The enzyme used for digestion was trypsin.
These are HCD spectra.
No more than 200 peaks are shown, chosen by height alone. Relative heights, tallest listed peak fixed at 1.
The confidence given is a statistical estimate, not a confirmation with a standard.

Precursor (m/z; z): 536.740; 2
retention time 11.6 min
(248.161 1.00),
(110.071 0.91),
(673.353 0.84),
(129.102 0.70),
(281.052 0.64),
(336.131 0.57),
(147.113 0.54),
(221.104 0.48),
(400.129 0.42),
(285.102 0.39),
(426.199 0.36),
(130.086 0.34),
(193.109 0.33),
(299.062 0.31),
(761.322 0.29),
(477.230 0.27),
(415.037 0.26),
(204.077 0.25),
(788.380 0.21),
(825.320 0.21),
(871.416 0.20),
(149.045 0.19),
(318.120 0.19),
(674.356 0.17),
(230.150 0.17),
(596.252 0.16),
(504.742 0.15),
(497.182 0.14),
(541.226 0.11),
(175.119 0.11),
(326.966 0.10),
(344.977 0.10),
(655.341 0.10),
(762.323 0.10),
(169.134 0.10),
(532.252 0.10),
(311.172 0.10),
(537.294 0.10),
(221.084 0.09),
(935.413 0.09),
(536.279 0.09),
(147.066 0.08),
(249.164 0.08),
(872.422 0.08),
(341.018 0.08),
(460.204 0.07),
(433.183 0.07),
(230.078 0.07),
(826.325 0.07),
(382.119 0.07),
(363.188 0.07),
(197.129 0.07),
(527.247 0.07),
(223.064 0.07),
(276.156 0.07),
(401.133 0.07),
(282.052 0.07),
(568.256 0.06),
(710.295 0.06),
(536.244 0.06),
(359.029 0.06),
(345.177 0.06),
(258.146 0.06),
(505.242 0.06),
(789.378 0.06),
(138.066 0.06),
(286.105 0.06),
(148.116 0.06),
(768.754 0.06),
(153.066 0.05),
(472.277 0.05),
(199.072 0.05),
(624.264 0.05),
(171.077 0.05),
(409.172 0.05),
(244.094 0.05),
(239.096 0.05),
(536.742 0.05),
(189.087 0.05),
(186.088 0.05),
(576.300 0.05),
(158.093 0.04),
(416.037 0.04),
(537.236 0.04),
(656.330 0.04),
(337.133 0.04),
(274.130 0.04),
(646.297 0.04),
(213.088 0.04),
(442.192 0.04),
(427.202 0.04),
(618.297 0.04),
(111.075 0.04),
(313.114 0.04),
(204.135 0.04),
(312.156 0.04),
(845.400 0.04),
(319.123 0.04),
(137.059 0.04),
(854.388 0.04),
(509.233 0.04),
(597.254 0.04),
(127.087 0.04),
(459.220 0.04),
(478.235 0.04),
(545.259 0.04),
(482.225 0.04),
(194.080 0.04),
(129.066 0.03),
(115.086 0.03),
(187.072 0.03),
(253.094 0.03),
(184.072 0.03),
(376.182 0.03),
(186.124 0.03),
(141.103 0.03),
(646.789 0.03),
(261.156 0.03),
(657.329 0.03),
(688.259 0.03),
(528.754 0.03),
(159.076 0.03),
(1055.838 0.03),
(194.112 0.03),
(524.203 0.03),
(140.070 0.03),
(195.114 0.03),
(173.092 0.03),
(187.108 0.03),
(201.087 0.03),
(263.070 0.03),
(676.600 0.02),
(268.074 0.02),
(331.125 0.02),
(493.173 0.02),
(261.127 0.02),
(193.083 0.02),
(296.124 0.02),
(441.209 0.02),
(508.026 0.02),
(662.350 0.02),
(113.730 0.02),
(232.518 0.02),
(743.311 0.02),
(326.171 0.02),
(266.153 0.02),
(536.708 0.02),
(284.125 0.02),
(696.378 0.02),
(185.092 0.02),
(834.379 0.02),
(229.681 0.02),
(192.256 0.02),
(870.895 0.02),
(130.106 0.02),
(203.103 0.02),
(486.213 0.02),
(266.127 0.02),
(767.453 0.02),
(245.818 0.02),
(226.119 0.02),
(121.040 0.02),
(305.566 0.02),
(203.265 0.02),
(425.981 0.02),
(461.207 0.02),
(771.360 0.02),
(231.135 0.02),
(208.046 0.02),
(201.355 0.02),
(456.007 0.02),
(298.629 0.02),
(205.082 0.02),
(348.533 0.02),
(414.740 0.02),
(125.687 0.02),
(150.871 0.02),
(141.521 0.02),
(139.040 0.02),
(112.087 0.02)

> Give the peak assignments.
248.161 is y2, 110.071 is immonium H, 673.353 is y6, 129.102 is y1-H2O, 336.131 is b3-CH4SO, 147.113 is y1, 221.104 is b2-CH4SO, 400.129 is b3, 285.102 is b2, 426.199 is internal DPVN, 130.086 is y1-NH3, 761.322 is b7-CH4SO, 477.230 is y4, 788.380 is y7, 825.320 is b7, 871.416 is y8-CH4SO, 674.356 is y6 isotope, 230.150 is y2-H2O, 596.252 is b5, 504.742 is precursor-CH4SO++, 497.182 is b4, 655.341 is y6-H2O, 762.323 is b7-CH4SO isotope, 169.134 is internal PV-CO, 532.252 is b5-CH4SO, 311.172 is internal PVN, 935.413 is y8, 249.164 is y2 isotope, 872.422 is y8-CH4SO isotope, 460.204 is y4-NH3, 433.183 is b4-CH4SO, 230.078 is internal ND, 826.325 is b7 isotope, 382.119 is b3-H2O, 363.188 is y3, 197.129 is internal PV, 527.247 is internal PVNDT, 401.133 is b3 isotope, 568.256 is a5, 710.295 is b6, 345.177 is y3-H2O, 505.242 is precursor-CH4SO++ isotope, 789.378 is y7 isotope, 286.105 is b2 isotope, 148.116 is y1 isotope, 536.742 is precursor++, 576.300 is y5, 656.330 is y6-NH3, 337.133 is b3-CH4SO isotope, 646.297 is b6-CH4SO, 213.088 is internal DP, 427.202 is internal DPVN isotope, 111.075 is immonium H isotope, 313.114 is internal NDT-H2O, 312.156 is internal DPV, 597.254 is b5 isotope, 459.220 is y4-H2O, 478.235 is y4 isotope, 657.329 is y6-NH3 isotope, 263.070 is internal M[Oxidation]D, 331.125 is internal NDT, 185.092 is internal DP-CO, 130.106 is y1-H2O isotope, 461.207 is y4-NH3 isotope, 771.360 is y7-NH3, 231.135 is y2-NH3, 298.629 is b5++

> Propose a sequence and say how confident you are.
#1 HM[Oxidation]DPVNDTK: 99%

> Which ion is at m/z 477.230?
At m/z 477.230 the ion is y4, which denotes the last 4 residues (NDTK), charge 1+.

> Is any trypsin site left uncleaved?
None.

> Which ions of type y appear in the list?
y1, y2, y3, y4, y5, y6, y7 and y8.